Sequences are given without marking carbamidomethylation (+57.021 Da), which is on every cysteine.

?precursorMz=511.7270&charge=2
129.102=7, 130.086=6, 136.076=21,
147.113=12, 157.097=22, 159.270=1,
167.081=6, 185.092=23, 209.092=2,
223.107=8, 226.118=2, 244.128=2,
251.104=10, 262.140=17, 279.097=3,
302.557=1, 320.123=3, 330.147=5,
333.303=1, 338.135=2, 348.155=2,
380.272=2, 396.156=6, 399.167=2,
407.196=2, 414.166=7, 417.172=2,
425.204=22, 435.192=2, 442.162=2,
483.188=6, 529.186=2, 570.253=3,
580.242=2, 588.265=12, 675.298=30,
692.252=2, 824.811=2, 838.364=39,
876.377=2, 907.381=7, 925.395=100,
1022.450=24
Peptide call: PSYSYYDK (0.99)
Mods: none
Monoisotopic mass: 1021.4393 Da
Error: +0.2 ppm
Share of listed intensity explained: 94%
Neutral mass: 1021.439 Da
Order taken from the database: none
Explained peaks: y1 = 147.11, y2 = 262.14, y3 = 425.20, y4 = 588.27, y5 = 675.30, y6 = 838.36, y7 = 925.40, b2 = 185.09, b3 = 348.16, b4 = 435.19, y1-18 = 129.10, y1-17 = 130.09, y2-18 = 244.13, y3-18 = 407.20, y4-18 = 570.25, y7-18 = 907.38, b2-18 = 167.08, b3-18 = 330.15, b5-18 = 580.24, a2 = 157.10, parent = 1022.45, int(SY-28) = 223.11, int(SY) = 251.10, int(YD) = 279.10, int(SYS-18) = 320.12, int(SYS) = 338.14, int(YSY-18) = 396.16, int(YSY) = 414.17, int(YYD) = 442.16, immonium Y = 136.08

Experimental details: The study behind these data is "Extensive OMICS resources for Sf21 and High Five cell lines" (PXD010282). The study covers Spodoptera frugiperda and Trichoplusia ni. Sample conditions: strain: High Five; material: cells; extract: tryptic peptides, high pH reversed-phase prefractionated; method: MaxQuant Andromeda peak list, HCD FTMS. The proteins were cleaved with trypsin. Processing: isotope clusters collapsed and converted to charge 1; other peaks left as measured.